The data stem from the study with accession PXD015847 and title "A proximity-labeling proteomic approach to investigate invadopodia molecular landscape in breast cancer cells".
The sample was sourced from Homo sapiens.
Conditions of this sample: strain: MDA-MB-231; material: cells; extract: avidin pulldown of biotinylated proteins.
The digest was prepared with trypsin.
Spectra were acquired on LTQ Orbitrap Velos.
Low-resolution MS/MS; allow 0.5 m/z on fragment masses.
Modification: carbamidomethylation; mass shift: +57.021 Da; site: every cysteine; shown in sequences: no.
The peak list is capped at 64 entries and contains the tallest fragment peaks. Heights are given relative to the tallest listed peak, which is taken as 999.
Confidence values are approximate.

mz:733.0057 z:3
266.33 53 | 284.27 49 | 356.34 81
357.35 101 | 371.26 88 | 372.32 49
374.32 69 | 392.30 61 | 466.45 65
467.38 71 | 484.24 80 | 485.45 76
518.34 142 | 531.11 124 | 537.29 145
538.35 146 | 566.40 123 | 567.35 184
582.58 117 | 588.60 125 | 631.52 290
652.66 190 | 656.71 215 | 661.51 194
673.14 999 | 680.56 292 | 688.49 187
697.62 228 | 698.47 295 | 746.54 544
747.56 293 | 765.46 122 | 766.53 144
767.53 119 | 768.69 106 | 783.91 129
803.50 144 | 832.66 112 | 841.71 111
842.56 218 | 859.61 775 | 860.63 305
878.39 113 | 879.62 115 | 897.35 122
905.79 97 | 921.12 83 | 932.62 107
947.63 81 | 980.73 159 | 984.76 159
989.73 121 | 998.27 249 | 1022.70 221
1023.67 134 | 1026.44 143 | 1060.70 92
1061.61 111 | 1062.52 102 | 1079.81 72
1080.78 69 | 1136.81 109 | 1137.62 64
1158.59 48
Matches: unassigned
Observed mass: 2195.995 Da